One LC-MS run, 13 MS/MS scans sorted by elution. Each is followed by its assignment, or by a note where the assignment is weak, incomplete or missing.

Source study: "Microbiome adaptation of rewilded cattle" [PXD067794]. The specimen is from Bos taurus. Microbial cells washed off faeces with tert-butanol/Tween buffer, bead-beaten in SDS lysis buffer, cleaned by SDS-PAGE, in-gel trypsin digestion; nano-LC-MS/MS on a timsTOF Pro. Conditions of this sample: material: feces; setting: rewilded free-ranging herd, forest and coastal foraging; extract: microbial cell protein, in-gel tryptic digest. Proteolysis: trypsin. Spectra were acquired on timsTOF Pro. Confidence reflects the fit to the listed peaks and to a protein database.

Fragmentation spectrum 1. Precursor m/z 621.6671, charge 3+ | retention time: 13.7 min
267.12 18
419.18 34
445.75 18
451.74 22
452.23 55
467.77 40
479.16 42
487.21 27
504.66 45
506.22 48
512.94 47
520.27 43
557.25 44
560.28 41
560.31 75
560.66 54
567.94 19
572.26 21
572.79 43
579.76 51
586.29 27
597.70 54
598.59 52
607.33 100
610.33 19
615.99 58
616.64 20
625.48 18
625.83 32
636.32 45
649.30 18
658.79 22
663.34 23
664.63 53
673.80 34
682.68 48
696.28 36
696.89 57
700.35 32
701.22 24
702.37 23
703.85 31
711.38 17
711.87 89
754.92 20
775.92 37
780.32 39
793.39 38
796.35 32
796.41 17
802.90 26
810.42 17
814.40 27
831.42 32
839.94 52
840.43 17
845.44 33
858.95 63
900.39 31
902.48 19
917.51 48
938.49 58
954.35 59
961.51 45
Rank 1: ALEKPERHP[Oxidation]GWQGTLK
Confidence: very low
Runners-up: ALEKPERHPGW[Oxidation]QGTLK [very low]
The site of the modification is ambiguous.
Ions assigned (top candidate): y8 = 902.48; y8 2+ = 451.74; y9 2+ = 520.27; y12 2+ = 711.38; y14 2+ = 839.94; b8 = 961.51; b15 2+ = 858.95; y12-H2O 2+ = 702.37; y14-NH3 2+ = 831.42; b14-H2O 2+ = 793.39; prec-NH3 3+ = 615.99

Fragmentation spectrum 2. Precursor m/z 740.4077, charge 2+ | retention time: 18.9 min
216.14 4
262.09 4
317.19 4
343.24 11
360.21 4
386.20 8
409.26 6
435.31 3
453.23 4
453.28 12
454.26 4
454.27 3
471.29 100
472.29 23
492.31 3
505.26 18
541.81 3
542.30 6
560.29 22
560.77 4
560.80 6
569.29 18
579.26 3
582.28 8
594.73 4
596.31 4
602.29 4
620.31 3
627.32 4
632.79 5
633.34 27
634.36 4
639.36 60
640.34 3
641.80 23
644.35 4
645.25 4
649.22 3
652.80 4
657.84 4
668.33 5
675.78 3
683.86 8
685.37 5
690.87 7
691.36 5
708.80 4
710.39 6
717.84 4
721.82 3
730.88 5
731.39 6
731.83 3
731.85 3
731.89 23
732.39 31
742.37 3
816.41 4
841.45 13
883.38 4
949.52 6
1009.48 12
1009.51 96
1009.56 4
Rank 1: ITKQPW[Oxidation]APPQAAR
Confidence: moderate
Runners-up: ITKQP[Oxidation]WAPPQAAR [very low]
The site of the modification is ambiguous.
Ions assigned (top candidate): y3 = 317.19; y5 = 542.30; y6 = 639.36; y7 = 710.39; y9 = 1009.51; y9 2+ = 505.26; y10 2+ = 569.29; y11 2+ = 633.34; y12 2+ = 683.86; b3 = 343.24; b4 = 471.29; b7 = 841.45; y10-NH3 2+ = 560.77; b4-H2O = 453.28; b4-NH3 = 454.26; b12-H2O 2+ = 644.35; prec-H2O 2+ = 731.39; prec-NH3 2+ = 731.89; prec-NH3 2+ M+1 = 732.39

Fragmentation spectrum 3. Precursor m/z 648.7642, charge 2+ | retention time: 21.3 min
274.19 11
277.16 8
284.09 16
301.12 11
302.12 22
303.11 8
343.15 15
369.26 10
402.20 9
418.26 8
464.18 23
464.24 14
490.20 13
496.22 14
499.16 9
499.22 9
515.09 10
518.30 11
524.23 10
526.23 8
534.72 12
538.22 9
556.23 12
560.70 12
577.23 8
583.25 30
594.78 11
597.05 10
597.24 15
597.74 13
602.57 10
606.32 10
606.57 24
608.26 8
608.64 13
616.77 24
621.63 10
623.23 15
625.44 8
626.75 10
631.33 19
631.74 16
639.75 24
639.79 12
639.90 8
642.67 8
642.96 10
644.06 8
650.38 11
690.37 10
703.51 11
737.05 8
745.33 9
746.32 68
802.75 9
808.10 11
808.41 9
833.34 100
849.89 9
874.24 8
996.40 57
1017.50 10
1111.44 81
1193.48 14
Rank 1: NADYSYSM[Oxidation]W[Oxidation]K
Confidence: moderate
Ions assigned: y3 = 496.22; y4 = 583.25; y5 = 746.32; y6 = 833.34; y7 = 996.40; y8 = 1111.44; y8 2+ = 556.23; b3 = 301.12; b4 = 464.18; y7-NH3 2+ = 490.20; y8-CH4SO 2+ = 524.23; b3-NH3 = 284.09; prec-CH4SO 2+ = 616.77; prec-H2O 2+ = 639.75

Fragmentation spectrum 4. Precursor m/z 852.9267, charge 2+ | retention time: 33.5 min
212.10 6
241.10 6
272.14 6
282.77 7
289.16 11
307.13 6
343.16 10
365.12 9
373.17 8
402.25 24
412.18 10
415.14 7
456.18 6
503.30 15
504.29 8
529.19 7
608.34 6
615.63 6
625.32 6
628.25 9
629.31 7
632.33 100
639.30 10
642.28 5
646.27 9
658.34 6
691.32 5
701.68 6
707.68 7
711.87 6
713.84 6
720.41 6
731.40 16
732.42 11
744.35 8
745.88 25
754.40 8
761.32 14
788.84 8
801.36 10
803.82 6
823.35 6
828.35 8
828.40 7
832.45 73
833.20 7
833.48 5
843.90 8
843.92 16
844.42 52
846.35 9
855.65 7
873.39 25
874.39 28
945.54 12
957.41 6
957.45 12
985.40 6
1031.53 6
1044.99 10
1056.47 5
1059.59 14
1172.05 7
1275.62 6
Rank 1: VDQSSENITVETLNR
Confidence: very high
Modifications: none; Matched intensity: 56%; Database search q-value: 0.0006; Termini: one end was not made by the enzyme
Ions assigned: y2 = 289.16; y3 = 402.25; y4 = 503.30; y5 = 632.33; y6 = 731.40; y7 = 832.45; y8 = 945.54; y9 = 1059.59; y13 2+ = 745.88; b3 = 343.16; b6 = 646.27; b8 = 873.39; y2-NH3 = 272.14; b4-H2O = 412.18; b6-H2O = 628.25; b9-NH3 = 957.41; b10-NH3 = 1056.47; prec-H2O 2+ = 843.92; prec-NH3 2+ = 844.42

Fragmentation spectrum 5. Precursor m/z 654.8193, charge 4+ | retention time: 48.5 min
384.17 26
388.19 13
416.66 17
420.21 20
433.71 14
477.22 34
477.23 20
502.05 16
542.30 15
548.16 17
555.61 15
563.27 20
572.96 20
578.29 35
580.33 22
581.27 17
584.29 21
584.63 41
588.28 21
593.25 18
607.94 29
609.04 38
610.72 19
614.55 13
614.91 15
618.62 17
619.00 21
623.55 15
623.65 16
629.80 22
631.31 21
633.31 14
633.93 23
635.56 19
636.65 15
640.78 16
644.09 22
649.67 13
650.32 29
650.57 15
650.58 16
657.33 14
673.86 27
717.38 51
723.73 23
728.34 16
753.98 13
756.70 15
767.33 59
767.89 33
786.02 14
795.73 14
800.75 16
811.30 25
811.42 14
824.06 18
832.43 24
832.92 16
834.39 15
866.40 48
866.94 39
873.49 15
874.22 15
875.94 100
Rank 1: N[Deamidated]GHAVTEGVSETSFLPKDDHSFLK
Confidence: moderate
Ions assigned: y11 2+ = 673.86; y12 2+ = 717.38; y13 2+ = 767.89; y14 2+ = 832.43; y15 2+ = 875.94; y15 3+ = 584.29; b6 = 581.27; b8 = 767.33; b8 2+ = 384.17; b9 = 866.40; b9 2+ = 433.71; b10 2+ = 477.22; b23 3+ = 824.06; y15-H2O 2+ = 866.94; b6-H2O = 563.27; prec-H2O 4+ = 650.32; prec-NH3 4+ = 650.57

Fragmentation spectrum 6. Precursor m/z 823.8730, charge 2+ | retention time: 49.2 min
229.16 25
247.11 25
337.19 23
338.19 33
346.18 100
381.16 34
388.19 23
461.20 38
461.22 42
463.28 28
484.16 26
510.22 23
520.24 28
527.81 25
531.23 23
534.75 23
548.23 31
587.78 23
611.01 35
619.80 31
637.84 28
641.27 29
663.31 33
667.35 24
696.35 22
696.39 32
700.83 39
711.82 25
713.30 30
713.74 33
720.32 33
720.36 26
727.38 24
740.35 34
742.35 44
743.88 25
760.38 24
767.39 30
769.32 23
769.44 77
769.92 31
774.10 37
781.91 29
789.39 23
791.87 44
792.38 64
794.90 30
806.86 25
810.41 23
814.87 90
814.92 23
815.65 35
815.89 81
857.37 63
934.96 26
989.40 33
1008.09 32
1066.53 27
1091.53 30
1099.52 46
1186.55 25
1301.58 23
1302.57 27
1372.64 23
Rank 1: M[Oxidation]VVDSELDFGNSW[Trp->Kynurenin]K
Confidence: high
Modifications: oxidation on M1 and oxidation to kynurenine on W13; Matched intensity: 25%; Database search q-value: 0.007
Ions assigned: y2 = 337.19; y6 = 742.35; y7 = 857.37; y9 = 1099.52; y10 = 1186.55; y11 = 1301.58; y12 2+ = 700.83; b2 = 247.11; b3 = 346.18; b4 = 461.20; b5 = 548.23; prec-H2O 2+ = 814.87

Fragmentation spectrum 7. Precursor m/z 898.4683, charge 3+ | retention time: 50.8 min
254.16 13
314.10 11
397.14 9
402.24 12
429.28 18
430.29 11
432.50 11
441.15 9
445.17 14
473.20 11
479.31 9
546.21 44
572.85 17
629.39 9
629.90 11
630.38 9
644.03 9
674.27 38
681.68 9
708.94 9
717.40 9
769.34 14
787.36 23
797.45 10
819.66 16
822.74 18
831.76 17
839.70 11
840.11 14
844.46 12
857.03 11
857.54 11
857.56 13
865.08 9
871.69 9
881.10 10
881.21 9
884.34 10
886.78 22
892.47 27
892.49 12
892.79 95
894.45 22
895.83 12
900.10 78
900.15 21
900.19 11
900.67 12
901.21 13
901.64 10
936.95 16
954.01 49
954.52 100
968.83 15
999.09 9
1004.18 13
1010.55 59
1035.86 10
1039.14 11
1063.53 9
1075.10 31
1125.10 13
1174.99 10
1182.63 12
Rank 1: SNENTQLNSNNGYLSTVTIKIPASK
Confidence: high
Modifications: none; Matched intensity: 48%; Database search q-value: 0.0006; Termini: one end was not made by the enzyme
Ions assigned: y4 = 402.24; y8 = 857.54; y8 2+ = 429.28; y11 2+ = 572.85; y12 2+ = 629.39; y18 2+ = 954.01; y19 2+ = 1010.55; y21 2+ = 1125.10; b4 = 445.17; b5 = 546.21; b6 = 674.27; b7 = 787.36; b3-NH3 = 314.10; b7-H2O = 769.34; prec-H2O 3+ = 892.47; prec-NH3 3+ = 892.79; internal-ENTQ = 473.20; y12 2+ M+1 = 629.90; y18 2+ M+1 = 954.52

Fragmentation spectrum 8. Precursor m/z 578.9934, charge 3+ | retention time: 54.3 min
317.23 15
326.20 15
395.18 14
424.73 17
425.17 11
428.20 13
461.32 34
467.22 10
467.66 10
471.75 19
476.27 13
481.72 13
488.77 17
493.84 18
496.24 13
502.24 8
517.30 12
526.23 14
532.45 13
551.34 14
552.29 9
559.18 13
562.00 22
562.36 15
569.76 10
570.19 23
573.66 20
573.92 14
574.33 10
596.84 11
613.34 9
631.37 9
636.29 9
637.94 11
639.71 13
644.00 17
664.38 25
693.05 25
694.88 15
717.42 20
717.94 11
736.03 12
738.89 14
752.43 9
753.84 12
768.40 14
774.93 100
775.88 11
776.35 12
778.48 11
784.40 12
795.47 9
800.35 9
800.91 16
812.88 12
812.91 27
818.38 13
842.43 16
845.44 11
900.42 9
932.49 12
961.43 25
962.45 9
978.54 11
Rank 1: SVDGKEDLIW[Trp->Kynurenin]KLLSK
Confidence: very low
Ions assigned: y6 = 778.48; y12 2+ = 717.42; y13 2+ = 774.93; b12 2+ = 694.88; y9-H2O 2+ = 551.34

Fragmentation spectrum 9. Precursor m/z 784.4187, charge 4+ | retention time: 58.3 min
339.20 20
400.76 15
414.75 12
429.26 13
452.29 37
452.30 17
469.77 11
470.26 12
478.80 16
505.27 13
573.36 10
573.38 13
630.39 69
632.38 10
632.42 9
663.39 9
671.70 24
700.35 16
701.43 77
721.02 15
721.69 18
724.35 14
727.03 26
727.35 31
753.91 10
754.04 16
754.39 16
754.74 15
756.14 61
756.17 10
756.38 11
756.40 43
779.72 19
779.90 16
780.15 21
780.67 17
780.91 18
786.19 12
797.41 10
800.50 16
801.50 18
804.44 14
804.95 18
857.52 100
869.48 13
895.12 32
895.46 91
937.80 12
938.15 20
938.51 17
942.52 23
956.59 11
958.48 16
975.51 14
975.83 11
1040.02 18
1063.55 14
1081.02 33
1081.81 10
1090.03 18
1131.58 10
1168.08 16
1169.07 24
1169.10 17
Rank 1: IPLQPNFQADQFQGKW[Oxidation]YTVGVAGNAIKK
Confidence: very low
Ions assigned: y5 = 573.38; y6 = 630.39; y7 = 701.43; y8 = 800.50; y8 2+ = 400.76; y9 = 857.52; y9 2+ = 429.26; y10 = 956.59; y10 2+ = 478.80; y15 2+ = 804.44; y19 2+ = 1063.55; y24 3+ = 895.12; y25 3+ = 937.80; y26 3+ = 975.51; y27 4+ = 756.14; b4 = 452.29; b6 = 663.39; b8 = 938.51; b18 2+ = 1090.03; b20 2+ = 1168.08; b18-H2O 2+ = 1081.02; prec-H2O 4+ = 779.90; prec-NH3 4+ = 780.15; internal-PLQ = 339.20; y15 2+ M+1 = 804.95; y24 3+ M+1 = 895.46

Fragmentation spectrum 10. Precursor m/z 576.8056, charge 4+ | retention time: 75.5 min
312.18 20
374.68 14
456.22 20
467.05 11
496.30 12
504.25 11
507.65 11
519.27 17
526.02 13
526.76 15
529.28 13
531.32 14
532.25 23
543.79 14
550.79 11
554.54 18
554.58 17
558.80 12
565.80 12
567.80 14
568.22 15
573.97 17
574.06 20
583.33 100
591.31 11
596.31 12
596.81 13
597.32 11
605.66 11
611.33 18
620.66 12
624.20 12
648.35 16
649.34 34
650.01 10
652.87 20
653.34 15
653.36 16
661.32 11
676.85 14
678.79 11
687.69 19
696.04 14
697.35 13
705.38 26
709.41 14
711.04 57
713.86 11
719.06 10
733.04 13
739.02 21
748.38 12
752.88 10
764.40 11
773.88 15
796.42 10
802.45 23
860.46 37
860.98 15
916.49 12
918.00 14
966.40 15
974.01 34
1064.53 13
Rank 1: ATANNLDWLLKGEFFSLAHR with an M+1 precursor
Confidence: very high
Modifications: none; Matched intensity: 34%; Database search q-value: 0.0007
Ions assigned: y2 = 312.18; y4 = 496.30; y5 = 583.33; y10 2+ = 596.31; y11 2+ = 652.87; y12 2+ = 709.41; y13 2+ = 802.45; y15 2+ = 916.49; y15 3+ = 611.33; y18 3+ = 711.04; b12 2+ = 649.34; b13 2+ = 713.86; y7-NH3 = 860.46; y10 2+ M+1 = 596.81

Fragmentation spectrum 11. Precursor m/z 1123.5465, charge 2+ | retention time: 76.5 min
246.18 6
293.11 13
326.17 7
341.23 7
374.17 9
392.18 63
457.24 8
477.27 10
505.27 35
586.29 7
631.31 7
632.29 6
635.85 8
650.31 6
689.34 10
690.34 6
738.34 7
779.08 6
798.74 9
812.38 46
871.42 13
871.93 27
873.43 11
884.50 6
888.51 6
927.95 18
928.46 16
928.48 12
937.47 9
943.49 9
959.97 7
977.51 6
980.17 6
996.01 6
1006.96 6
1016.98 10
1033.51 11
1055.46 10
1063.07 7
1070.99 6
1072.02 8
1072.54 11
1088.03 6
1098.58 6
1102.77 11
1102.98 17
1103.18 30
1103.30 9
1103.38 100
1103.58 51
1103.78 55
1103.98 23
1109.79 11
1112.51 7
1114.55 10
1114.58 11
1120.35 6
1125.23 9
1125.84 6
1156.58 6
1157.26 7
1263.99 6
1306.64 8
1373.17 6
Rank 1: EYVLPSFEVQLEPEEKFY
Confidence: high
Modifications: none; Matched intensity: 27%; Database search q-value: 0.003; Termini: one end was not made by the enzyme
Ions assigned: y3 = 457.24; y4 = 586.29; y6 = 812.38; y14 2+ = 871.42; y15 2+ = 927.95; y16 2+ = 977.51; b2 = 293.11; b3 = 392.18; b4 = 505.27; b6 = 689.34; b3-H2O = 374.17; prec-H2O 2+ = 1114.55; internal-PEEKF = 631.31

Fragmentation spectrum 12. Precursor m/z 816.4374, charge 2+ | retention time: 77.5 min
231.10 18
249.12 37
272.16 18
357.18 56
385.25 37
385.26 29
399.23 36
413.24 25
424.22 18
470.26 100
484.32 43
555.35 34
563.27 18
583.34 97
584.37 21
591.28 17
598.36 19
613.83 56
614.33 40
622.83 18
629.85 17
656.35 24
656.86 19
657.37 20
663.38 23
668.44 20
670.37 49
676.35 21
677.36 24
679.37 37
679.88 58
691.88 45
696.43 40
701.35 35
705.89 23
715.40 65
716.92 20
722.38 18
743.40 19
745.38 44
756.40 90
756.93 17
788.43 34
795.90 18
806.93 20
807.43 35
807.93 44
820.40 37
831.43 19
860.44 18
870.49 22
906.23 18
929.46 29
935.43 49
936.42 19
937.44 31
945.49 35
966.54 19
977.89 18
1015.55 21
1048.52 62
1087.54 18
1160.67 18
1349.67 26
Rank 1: VTALVNW[Trp->Kynurenin]VQQTLAAN
Confidence: moderate
Ions assigned: y7 = 745.38; b3 = 272.16; b4 = 385.25; b5 = 484.32; b6 = 598.36; b7 = 788.43; b9 = 1015.55; b8-NH3 = 870.49; prec-H2O 2+ = 807.43; prec-NH3 2+ = 807.93

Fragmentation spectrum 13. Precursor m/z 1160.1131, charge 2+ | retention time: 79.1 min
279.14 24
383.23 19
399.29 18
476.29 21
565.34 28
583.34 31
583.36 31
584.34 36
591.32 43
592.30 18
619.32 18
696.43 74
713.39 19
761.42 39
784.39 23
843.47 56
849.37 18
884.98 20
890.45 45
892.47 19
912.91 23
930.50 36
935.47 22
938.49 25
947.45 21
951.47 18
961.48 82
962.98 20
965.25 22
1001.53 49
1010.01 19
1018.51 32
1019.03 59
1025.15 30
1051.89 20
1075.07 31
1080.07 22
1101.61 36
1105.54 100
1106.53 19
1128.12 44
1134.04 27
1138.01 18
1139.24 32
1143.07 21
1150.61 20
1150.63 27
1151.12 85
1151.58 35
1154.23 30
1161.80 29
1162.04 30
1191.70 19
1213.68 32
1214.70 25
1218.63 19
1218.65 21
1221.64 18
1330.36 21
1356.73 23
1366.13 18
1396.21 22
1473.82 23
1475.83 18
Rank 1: GLLIGEIM[Oxidation]SAVLSQEGIDSLTR with an M+1 precursor
Confidence: high
Modifications: oxidation on M8; Matched intensity: 41%
Ions assigned: y4 = 476.29; y5 = 591.32; y7 = 761.42; y8 = 890.45; y9 = 1018.51; y10 = 1105.54; y11 = 1218.63; y18 2+ = 961.48; b6 = 583.34; b7 = 696.43; b8 = 843.47; b9 = 930.50; b10 = 1001.53; b12 = 1213.68; b6-H2O = 565.34; prec-H2O 2+ = 1150.61; prec-NH3 2+ = 1151.12